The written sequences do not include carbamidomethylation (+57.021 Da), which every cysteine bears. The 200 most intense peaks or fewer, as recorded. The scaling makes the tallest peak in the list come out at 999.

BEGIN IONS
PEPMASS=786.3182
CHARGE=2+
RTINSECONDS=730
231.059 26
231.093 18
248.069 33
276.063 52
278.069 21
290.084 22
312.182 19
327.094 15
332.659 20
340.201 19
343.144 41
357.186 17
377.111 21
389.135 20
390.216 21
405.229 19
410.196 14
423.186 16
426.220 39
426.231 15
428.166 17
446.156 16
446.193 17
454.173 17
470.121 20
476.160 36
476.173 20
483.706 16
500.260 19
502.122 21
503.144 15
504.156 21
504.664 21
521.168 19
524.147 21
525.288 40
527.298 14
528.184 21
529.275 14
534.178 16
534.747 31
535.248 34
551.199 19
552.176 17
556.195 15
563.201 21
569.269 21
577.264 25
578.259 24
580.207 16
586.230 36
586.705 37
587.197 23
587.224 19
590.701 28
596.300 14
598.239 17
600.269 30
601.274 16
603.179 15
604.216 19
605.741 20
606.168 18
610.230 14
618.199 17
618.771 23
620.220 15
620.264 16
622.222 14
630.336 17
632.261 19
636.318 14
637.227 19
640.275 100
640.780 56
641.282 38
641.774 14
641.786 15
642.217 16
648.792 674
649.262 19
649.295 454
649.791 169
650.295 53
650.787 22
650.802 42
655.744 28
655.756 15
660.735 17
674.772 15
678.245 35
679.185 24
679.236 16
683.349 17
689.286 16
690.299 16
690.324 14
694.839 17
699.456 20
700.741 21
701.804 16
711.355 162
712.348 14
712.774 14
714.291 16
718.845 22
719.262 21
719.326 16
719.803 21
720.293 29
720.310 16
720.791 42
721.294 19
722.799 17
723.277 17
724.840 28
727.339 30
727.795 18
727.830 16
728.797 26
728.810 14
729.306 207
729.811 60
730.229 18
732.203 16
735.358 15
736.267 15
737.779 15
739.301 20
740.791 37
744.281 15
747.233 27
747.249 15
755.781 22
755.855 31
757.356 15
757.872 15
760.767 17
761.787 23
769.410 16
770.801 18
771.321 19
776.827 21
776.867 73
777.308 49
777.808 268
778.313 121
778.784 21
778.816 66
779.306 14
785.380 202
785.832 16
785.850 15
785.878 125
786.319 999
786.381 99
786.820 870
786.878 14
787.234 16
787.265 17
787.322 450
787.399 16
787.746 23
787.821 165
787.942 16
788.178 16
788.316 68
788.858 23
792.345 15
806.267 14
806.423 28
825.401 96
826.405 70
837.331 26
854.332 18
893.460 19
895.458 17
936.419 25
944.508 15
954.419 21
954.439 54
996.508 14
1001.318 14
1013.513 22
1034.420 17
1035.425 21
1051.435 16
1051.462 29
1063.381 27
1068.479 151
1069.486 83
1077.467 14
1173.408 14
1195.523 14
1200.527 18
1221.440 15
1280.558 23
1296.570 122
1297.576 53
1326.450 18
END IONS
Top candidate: DCPMNENGEVNHR
Certainty: firm
Runners-up: none close
PTMs: only the fixed ones
Elemental formula: C60H94N22O24S2
Error: -2.2 ppm
Explained intensity: 56%
Backbone bonds with an ion: 10 of 12
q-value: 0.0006
Observed mass: 1570.622 Da
Order not shown by the fragments: G8-E9, H12-R13
Annotation:
a2: 248.069
b2: 276.063
y2: 312.182
int. PMN: 343.144
y3: 426.220
a4: 476.160
b4: 504.156
y4: 525.288
y9^2: 534.747
y9^2+i: 535.248
int. PMNEN: 586.230
y10^2: 600.269
b5: 618.199
y5-18: 636.318
y11-17^2: 640.275
y11-17^2+i: 640.780
y11-17^2+2i: 641.282
y11-17^2+3i: 641.786
y11^2: 648.792
y11^2+i: 649.295
y11^2+2i: 649.791
y11^2+3i: 650.295
y6: 711.355
y12-18^2: 719.803
y12-17^2: 720.293
y12-18^2+i: 720.310
y12-17^2+i: 720.791
y12-17^2+2i: 721.294
y12^2: 728.797
b6-17: 730.229
b6: 747.233
precursor-18^2: 777.308
precursor-17^2: 777.808
precursor-17^2+i: 778.313
precursor-17^2+2i: 778.816
precursor^2: 786.319
precursor^2+i: 786.820
y7: 825.401
y7+i: 826.405
y8-18: 936.419
y8: 954.439
y9-17: 1051.462
y9: 1068.479
y9+i: 1069.486
y11: 1296.570
y11+i: 1297.576

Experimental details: The sample was taken from Adineta vaga. Conditions of this sample: material: whole animal soluble protein extract. Digestion: trypsin. Mass spectrometer used: timsTOF Pro.